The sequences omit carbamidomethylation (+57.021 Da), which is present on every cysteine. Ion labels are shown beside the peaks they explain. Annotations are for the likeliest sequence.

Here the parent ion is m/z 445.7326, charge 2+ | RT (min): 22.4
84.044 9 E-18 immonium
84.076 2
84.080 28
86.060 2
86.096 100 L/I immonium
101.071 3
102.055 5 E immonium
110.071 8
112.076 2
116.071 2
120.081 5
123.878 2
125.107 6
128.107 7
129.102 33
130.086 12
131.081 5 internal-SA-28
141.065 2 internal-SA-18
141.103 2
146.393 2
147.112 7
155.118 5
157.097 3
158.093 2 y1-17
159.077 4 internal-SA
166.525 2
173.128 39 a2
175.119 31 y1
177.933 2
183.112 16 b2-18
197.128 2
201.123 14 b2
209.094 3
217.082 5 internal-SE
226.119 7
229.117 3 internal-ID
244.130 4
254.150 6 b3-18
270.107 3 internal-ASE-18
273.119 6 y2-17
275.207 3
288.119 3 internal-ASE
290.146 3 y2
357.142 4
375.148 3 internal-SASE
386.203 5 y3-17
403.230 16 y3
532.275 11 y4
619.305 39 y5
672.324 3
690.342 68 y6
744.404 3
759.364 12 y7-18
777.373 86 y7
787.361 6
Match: LSASEIDR [99%]
Mods: none | Formula: C36H63N11O15 | Mass error: +0.2 ppm | Share of listed intensity explained: 74% | Protein's organism: Toxoplasma gondii | Precursor neutral mass: 889.451 Da | Stretches of unproven order: none

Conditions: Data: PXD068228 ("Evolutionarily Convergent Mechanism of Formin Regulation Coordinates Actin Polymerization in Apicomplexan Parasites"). Sample species: Toxoplasma gondii ME49. Experimental condition: strain: ME49; extract: in-gel tryptic digest. Proteins were proteolysed with trypsin. Source instrument: Orbitrap Eclipse.